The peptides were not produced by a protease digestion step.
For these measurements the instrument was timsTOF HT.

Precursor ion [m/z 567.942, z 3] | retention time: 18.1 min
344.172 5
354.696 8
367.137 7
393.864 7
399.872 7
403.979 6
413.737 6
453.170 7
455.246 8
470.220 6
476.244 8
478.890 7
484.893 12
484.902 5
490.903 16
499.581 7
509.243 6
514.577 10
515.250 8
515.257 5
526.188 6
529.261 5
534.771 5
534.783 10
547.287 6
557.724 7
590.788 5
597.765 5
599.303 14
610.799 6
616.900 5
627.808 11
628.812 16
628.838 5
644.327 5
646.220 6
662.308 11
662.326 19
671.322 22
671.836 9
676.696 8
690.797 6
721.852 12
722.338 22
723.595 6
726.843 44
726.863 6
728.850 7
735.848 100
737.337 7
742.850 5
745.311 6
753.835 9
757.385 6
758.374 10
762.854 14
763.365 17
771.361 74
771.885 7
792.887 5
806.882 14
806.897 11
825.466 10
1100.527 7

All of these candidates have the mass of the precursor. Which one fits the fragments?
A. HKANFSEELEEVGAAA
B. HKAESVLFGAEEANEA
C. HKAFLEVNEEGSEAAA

Best fit: C

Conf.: 99%
What each peak is: [(354.696, "b6-H2O++"), (534.783, "b9++"), (590.788, "b10-NH3++"), (599.303, "b10++"), (627.808, "b11++"), (662.326, "b12-H2O++"), (671.322, "b12++"), (726.843, "b13-H2O++"), (735.848, "b13++"), (745.311, "y8-H2O+"), (762.854, "b14-NH3++"), (771.361, "b14++"), (806.882, "b15++"), (825.466, "b7+")]